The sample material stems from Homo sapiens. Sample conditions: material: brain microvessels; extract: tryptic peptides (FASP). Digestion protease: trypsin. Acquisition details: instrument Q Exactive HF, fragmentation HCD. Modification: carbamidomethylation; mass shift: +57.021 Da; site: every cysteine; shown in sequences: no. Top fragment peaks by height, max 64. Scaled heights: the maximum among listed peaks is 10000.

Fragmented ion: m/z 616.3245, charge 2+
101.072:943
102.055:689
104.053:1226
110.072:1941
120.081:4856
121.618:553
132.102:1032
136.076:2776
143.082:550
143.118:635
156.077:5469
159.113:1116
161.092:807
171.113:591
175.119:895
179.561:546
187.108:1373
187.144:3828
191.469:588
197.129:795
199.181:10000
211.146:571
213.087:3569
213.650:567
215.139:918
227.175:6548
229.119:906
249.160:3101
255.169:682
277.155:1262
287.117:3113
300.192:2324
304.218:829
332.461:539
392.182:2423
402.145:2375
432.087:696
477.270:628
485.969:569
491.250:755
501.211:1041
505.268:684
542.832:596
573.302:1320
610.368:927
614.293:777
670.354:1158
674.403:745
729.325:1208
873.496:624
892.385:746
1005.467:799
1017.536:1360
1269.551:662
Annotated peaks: 104.05 -> imm. M, 110.07 -> imm. H, 136.08 -> imm. Y, 156.08 -> y1, 199.18 -> a2, 227.18 -> b2, 229.12 -> DI internal, 249.16 -> IY-CO internal, 277.16 -> IY internal, 287.12 -> y2, 392.18 -> IYD internal, 402.15 -> y3, 491.25 -> YDIV internal, 501.21 -> y4, 505.27 -> IIYD internal, 614.29 -> y5, 729.33 -> y6, 892.39 -> y7, 1005.47 -> y8
Possible sequences: {"LIIYDIVDMH": "almost certain"}
Mods: none
Molecular formula: C57H90N12O16S
Calculated mass: 1230.6318 Da
Mass error: +2.1 ppm
Share of listed intensity explained: 55%
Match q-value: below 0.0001
Protein: Cohesin subunit SA-1 (STAG1, Q8WVM7)
Protein's organism: Homo sapiens
Precursor neutral mass: 1230.634 Da
Stretches of unproven order: none